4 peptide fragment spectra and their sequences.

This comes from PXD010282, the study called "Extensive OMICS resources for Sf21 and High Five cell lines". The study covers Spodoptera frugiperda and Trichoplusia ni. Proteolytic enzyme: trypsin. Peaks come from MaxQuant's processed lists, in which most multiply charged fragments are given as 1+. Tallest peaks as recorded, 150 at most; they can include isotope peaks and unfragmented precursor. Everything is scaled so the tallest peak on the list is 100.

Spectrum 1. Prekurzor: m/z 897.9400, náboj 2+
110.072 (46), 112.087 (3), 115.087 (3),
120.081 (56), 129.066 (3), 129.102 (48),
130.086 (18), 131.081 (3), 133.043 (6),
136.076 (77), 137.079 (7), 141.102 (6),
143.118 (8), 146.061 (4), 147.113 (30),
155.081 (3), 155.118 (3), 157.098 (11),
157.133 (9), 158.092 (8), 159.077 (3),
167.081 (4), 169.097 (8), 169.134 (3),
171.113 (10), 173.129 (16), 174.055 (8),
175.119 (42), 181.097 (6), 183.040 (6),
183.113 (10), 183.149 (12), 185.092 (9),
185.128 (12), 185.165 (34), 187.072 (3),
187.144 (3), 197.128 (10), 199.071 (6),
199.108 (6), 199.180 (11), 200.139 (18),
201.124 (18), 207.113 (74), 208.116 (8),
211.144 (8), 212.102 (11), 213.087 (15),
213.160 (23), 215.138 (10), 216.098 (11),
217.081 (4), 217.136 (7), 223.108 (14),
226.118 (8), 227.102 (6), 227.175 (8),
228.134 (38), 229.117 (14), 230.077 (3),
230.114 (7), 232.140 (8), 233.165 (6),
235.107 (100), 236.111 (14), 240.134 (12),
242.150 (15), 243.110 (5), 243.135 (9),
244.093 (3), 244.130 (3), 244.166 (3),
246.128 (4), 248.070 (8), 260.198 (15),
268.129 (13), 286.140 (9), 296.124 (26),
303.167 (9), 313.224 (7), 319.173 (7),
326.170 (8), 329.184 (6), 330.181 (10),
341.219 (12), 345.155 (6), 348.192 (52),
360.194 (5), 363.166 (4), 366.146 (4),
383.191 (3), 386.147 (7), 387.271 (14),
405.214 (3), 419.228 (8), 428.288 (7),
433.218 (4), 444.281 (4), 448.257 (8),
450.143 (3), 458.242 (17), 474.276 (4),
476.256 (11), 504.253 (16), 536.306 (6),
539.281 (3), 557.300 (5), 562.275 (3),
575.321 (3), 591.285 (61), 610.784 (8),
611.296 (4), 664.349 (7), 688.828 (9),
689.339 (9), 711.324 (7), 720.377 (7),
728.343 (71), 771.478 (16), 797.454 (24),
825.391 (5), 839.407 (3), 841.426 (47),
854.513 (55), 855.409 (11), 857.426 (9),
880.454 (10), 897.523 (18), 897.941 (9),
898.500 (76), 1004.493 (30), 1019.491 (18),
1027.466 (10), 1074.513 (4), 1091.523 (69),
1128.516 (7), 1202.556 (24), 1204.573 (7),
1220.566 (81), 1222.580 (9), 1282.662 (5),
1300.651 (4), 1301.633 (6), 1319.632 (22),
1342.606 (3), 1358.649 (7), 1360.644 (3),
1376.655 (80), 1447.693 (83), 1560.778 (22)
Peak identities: 175.119 -> y1 +R; 232.140 -> y2 +G; 319.173 -> y3 +S; 433.218 -> y4 +N; 504.253 -> y5 +A; 591.285 -> y6 +S; 728.343 -> y7 +H; 841.426 -> y8 +L; 1004.493 -> y9 +Y; 1091.523 -> y10 +S; 1220.566 -> y11 +E; 610.784 -> y11++; 1319.632 -> y12 +V; 1376.655 -> y13 +G; 688.828 -> y13++; 1447.693 -> y14 +A; 1560.778 -> y15 +L; 235.107 -> b2 +SF; 348.192 -> b3 +L; 419.228 -> b4 +A; 575.321 -> b6 +GV; 158.092 -> y1-NH3; 711.324 -> y7-NH3; 1202.556 -> y11-H2O; 1301.633 -> y12-H2O; 1358.649 -> y13-H2O; 330.181 -> b3-H2O; 458.242 -> b5-H2O; 207.113 -> a2; 897.941 -> p++; 129.066 -> int AG; 129.102 -> int GV-CO; 131.081 -> int SA-CO; 157.098 -> int GV; 157.133 -> int LA-CO; 159.077 -> int SA; 185.128 -> int LA; 199.071 -> int ES-H2O; 201.124 -> int VE-CO; 217.081 -> int ES; 228.134 -> int AGV; 229.117 -> int VE; 242.150 -> int LAG; 268.129 -> int GVE-H2O; 286.140 -> int GVE; 341.219 -> int LAGV; 110.072 -> imm H; 112.087 -> imm R-NH3; 120.081 -> imm F; 136.076 -> imm Y; 137.079 -> imm Y isotope; 208.116 -> a2 isotope; 236.111 -> b2 isotope
Call: SFLAGVESYLHSANSGR [confident]
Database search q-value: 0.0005
Precursor neutral mass: 1793.865 Da

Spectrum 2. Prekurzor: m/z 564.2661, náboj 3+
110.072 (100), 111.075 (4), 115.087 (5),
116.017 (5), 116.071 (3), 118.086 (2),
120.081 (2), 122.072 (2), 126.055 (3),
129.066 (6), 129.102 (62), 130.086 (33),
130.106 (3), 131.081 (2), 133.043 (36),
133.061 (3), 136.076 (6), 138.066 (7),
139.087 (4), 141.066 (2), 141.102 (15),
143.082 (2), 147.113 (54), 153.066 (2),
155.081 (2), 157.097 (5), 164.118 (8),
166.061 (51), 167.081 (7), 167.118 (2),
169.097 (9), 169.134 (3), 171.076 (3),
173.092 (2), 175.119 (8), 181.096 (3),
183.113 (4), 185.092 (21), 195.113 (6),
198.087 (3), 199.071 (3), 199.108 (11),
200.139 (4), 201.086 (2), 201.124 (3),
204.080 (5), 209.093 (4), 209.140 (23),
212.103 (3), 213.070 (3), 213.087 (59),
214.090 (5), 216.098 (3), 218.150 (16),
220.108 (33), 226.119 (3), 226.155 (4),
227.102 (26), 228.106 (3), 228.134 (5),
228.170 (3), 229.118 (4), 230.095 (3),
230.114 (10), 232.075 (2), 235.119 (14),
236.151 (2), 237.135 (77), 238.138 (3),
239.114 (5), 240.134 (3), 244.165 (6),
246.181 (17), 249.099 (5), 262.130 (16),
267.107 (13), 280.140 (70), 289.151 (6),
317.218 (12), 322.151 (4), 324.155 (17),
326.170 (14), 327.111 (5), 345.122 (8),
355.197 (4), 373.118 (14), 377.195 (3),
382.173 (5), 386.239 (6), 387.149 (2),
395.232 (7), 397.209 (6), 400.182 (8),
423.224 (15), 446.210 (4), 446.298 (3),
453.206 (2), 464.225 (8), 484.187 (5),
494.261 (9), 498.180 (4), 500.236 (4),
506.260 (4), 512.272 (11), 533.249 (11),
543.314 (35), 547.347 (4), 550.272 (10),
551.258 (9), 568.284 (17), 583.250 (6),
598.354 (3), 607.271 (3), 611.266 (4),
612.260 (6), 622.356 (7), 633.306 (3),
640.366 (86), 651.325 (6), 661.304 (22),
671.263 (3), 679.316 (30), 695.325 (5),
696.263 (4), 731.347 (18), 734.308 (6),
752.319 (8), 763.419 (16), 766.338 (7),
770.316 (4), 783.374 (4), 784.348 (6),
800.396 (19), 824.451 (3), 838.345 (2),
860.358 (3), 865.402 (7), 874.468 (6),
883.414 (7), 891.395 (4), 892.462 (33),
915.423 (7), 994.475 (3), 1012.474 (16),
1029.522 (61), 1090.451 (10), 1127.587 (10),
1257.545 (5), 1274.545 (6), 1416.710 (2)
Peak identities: 147.113 -> y1 +K; 218.150 -> y2 +A; 317.218 -> y3 +V; 543.314 -> y5 +PE; 640.366 -> y6 +P; 800.396 -> y7 +C[+57.0215]; 915.423 -> y8 +D; 1012.474 -> y9 +P; 143.082 -> b2 +AA; 280.140 -> b3 +H; 377.195 -> b4 +P; 464.225 -> b5 +S; 551.258 -> b6 +S; 679.316 -> b7 +Q; 891.395 -> b9 +PD; 129.102 -> y1-H2O; 130.086 -> y1-NH3; 200.139 -> y2-H2O; 201.124 -> y2-NH3; 622.356 -> y6-H2O; 783.374 -> y7-NH3; 994.475 -> y9-H2O; 766.338 -> y14-NH3++; 262.130 -> b3-H2O; 533.249 -> b6-H2O; 661.304 -> b7-H2O; 115.087 -> a2; 651.325 -> a7; 322.151 -> int HPS; 324.155 -> int PPE; 326.170 -> int PEV; 373.118 -> int PDC[+57.0215]; 397.209 -> int PEVA; 400.182 -> int PSSQ; 423.224 -> int PPEV; 484.187 -> int C[+57.0215]PPE; 494.261 -> int PPEVA; 612.260 -> int PSSQPD; 696.263 -> int PDC[+57.0215]PPE; 110.072 -> imm H; 133.043 -> imm C(cam); 111.075 -> imm H isotope; 130.106 -> y1-H2O isotope
Call: AAHPSSQPDC[+57.0215]PPEVAK [confident]
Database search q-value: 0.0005
Precursor neutral mass: 1689.776 Da

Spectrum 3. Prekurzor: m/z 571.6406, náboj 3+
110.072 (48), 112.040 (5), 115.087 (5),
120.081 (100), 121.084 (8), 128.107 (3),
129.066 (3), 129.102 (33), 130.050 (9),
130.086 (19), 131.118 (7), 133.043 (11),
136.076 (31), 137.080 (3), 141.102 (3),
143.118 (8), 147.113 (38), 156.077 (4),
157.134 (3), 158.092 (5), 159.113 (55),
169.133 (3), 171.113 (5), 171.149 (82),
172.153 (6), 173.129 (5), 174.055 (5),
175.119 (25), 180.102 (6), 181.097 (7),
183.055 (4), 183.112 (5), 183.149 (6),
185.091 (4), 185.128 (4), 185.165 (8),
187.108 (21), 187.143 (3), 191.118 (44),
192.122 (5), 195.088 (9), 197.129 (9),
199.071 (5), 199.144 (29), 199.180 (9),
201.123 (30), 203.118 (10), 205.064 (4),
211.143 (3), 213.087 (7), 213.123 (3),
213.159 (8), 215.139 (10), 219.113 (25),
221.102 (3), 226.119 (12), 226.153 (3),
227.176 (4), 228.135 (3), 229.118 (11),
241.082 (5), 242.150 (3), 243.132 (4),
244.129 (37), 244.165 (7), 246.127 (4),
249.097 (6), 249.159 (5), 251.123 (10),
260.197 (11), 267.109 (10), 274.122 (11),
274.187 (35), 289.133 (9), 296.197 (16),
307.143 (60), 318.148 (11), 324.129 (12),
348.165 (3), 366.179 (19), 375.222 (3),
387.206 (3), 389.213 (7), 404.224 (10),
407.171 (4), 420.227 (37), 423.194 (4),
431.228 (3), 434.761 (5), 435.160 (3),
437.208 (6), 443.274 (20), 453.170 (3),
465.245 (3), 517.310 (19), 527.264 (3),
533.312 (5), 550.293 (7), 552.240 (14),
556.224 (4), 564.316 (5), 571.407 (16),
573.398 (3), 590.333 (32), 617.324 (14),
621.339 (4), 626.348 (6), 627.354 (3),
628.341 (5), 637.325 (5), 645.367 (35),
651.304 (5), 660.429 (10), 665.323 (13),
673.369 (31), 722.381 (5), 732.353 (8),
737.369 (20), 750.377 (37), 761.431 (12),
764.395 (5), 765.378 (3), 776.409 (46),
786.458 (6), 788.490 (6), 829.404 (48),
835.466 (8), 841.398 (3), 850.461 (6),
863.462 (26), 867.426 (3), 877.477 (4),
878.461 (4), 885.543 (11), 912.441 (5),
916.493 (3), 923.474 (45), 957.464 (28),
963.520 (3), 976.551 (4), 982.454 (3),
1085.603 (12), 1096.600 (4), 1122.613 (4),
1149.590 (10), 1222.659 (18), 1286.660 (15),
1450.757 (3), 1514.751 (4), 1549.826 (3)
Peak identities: 147.113 -> y1 +K; 307.143 -> y2 +C[+57.0215]; 420.227 -> y3 +L; 533.312 -> y4 +I; 590.333 -> y5 +G; 737.369 -> y6 +M[+15.9949]; 850.461 -> y7 +L; 1149.590 -> y10 +GEL; 1286.660 -> y11 +H; 199.144 -> b2 +VV; 564.316 -> b5 +VEH; 621.339 -> b6 +G; 750.377 -> b7 +E; 863.462 -> b8 +L; 976.551 -> b9 +L; 129.102 -> y1-H2O; 130.086 -> y1-NH3; 289.133 -> y2-H2O; 673.369 -> y6-CH4SO; 786.458 -> y7-CH4SO; 1085.603 -> y10-CH4SO; 1222.659 -> y11-CH4SO; 171.149 -> a2; 722.381 -> a7; 835.466 -> a8; 318.148 -> int LM[+15.9949]G; 324.129 -> int EHG; 348.165 -> int VEH-H2O; 366.179 -> int VEH; 387.206 -> int ILC[+57.0215]; 453.170 -> int EHGE; 465.245 -> int VVEH; 110.072 -> imm H; 133.043 -> imm C(cam); 172.153 -> a2 isotope
Call: VVVEHGELLM[+15.9949]GILC[+57.0215]K [confident]
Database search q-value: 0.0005
Precursor neutral mass: 1711.900 Da

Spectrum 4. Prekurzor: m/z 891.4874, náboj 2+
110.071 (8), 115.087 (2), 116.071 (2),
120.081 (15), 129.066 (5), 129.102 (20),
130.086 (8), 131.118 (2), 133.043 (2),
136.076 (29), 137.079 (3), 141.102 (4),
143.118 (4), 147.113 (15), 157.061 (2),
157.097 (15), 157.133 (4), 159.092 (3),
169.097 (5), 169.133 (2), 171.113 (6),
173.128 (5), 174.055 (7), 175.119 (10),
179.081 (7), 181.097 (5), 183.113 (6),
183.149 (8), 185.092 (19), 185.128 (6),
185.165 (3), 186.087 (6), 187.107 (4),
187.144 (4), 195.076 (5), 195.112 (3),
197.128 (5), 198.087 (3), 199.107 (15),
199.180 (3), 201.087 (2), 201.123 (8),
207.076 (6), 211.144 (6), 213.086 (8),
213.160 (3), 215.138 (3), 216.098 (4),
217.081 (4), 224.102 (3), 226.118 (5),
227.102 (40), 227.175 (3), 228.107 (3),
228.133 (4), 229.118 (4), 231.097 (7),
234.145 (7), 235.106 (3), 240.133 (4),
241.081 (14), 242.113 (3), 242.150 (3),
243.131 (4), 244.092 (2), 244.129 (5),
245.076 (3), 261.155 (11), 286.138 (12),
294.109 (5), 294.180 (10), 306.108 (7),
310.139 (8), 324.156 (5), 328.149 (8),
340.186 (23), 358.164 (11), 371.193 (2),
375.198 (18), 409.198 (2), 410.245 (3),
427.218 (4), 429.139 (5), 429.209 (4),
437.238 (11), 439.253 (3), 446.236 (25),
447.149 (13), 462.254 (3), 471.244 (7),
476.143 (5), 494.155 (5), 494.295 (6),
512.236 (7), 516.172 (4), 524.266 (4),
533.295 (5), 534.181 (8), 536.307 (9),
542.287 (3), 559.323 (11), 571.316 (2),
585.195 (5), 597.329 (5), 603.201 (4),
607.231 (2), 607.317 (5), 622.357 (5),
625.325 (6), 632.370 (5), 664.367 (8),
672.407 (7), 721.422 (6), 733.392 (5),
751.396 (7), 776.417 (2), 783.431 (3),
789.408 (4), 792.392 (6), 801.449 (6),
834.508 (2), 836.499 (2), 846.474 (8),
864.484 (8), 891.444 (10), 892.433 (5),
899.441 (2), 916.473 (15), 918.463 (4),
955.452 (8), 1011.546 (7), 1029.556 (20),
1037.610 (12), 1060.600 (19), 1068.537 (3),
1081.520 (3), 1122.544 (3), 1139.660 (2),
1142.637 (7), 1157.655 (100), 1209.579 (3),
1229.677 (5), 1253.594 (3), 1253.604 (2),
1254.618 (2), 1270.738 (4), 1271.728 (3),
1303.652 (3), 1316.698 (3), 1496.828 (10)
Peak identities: 147.113 -> y1 +K; 294.180 -> y2 +F; 494.295 -> y4 +SI; 622.357 -> y5 +Q; 721.422 -> y6 +V; 834.508 -> y7 +I; 1060.600 -> y9 +PE; 1157.655 -> y10 +P; 1270.738 -> y11 +L; 1496.828 -> y13 +PE; 185.092 -> b2 +SP; 286.138 -> b3 +T; 512.236 -> b5 +PE; 129.102 -> y1-H2O; 130.086 -> y1-NH3; 157.097 -> a2; 310.139 -> int TPE-H2O; 324.156 -> int PPE; 328.149 -> int TPE; 340.186 -> int PEL; 437.238 -> int PELP; 439.253 -> int PEIV; 536.307 -> int PPEIV; 664.367 -> int PPEIVQ; 120.081 -> imm F
Call: SPTPELPPEIVQSIFK [confident]
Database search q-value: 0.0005
Precursor neutral mass: 1780.960 Da